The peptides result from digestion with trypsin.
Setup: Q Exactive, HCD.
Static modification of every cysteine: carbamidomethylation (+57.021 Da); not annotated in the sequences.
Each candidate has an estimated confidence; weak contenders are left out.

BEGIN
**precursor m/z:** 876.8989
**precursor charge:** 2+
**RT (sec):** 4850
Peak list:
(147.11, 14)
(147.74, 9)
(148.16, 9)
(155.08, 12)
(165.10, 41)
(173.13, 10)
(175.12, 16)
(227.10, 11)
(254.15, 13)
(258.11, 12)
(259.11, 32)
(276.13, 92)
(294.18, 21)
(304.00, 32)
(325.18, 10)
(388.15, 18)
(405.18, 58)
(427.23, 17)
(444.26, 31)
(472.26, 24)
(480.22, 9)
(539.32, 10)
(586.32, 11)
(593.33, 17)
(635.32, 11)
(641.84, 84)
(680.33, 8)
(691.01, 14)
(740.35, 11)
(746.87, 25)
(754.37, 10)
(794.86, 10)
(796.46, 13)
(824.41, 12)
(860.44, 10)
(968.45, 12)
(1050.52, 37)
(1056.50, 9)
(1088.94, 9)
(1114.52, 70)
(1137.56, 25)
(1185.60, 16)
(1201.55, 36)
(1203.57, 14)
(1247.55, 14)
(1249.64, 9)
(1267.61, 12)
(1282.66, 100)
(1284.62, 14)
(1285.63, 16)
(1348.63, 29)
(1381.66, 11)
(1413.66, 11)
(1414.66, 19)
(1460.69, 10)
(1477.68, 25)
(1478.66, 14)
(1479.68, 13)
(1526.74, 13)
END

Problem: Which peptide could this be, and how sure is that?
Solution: FQEFSPNYM[+15.9949]GLEFK
Match probability: 99%

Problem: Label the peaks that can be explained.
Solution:
m/z 147.11: y1
m/z 259.11: b2-NH3
m/z 276.13: b2
m/z 294.18: y2
m/z 388.15: b3-NH3
m/z 405.18: b3
m/z 593.33: y5
m/z 1050.52: y9-CH4SO
m/z 1114.52: y9
m/z 1137.56: y10-CH4SO
m/z 1201.55: y10
m/z 1284.62: y11-CH4SO
m/z 1285.63: y11-CH4SO+i
m/z 1348.63: y11
m/z 1413.66: y12-CH4SO
m/z 1414.66: y12-CH4SO+i
Apparently also in the isolation window: GPVFAPPYEPLPENVK (2+), giving b2 155.08, b3 254.15, y5 586.32, y7 796.46, y11 1282.66